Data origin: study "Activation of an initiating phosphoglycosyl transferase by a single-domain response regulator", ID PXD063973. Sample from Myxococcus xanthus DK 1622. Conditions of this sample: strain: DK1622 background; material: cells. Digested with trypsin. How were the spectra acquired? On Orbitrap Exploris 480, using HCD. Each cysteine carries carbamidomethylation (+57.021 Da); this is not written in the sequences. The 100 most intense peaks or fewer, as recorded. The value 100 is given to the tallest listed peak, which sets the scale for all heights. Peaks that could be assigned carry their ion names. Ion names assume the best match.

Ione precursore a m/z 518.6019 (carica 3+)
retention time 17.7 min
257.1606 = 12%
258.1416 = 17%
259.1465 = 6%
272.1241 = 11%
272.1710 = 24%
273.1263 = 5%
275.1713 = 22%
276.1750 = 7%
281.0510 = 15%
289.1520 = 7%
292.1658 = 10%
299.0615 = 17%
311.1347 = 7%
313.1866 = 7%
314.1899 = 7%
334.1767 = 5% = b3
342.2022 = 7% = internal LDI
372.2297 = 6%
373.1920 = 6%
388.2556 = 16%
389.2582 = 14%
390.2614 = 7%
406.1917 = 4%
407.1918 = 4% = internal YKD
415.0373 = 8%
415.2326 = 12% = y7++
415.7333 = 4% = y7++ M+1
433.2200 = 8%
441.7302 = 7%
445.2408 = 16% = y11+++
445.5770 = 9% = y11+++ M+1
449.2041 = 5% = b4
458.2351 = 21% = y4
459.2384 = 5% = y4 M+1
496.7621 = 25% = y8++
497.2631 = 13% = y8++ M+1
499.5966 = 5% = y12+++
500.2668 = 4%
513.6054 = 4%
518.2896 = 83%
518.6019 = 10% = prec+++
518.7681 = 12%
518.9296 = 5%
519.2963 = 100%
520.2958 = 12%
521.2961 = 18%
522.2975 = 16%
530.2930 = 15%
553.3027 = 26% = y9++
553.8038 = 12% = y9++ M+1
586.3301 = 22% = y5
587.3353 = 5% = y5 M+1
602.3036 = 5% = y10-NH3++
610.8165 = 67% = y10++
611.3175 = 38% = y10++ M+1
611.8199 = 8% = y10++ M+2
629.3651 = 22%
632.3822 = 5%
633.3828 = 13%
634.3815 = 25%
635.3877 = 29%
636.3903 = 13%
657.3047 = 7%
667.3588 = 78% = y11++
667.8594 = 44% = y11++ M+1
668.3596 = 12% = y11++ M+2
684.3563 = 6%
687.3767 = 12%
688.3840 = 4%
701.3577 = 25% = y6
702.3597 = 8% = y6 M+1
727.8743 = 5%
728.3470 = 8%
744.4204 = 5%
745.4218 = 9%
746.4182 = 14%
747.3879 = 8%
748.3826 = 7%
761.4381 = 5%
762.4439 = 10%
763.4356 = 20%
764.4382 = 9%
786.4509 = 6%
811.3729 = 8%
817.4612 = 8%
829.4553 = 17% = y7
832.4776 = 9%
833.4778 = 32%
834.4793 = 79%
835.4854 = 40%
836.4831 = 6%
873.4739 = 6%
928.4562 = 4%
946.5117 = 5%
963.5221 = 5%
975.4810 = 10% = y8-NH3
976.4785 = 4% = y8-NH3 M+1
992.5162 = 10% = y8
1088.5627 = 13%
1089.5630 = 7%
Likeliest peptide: GYLDIYKDKPDAR
Assignment confidence: almost certain
Other contenders: none found
Modified residues: none
Elemental formula: C70H108N18O22
Calculated mass: 1552.7886 Da
Precursor mass error: -3.0 ppm
Cleavages seen: 9 of 12
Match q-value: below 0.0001
Measured neutral mass: 1552.784 Da